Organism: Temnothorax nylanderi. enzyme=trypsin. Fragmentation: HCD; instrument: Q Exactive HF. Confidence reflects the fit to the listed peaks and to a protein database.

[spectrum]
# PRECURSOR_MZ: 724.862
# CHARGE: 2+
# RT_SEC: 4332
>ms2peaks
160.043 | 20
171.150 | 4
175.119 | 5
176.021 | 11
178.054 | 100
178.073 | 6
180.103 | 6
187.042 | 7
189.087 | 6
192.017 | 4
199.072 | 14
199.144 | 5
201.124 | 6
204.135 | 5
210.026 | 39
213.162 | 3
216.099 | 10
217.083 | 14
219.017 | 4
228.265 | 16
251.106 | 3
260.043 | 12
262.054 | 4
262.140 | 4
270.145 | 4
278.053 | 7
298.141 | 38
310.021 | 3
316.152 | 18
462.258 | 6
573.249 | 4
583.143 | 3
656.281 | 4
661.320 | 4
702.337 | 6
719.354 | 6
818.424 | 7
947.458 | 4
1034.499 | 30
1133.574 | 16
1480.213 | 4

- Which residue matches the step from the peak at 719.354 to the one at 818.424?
  Difference 99.070, in line with valine (V) (residue mass 99.068).

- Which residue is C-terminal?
  K (lysine).

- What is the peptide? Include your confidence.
  DTVVSEVQETVDK 99%

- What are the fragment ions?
  189.087	a2
199.072	b2-H2O
217.083	b2
262.140	y2
298.141	b3-H2O
316.152	b3
462.258	y4
702.337	y6-NH3
719.354	y6
818.424	y7
947.458	y8
1034.499	y9
1133.574	y10

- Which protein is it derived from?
  Uncharacterized protein LOC112454584 isoform X1 (LOC112454584, A0A6J1PS65, Temnothorax curvispinosus), residues 3223 to 3235.

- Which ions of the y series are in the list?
  y2, y4, y6, y7, y8, y9 and y10.

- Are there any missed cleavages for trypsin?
  Count: 0.

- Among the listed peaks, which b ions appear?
  b2 and b3.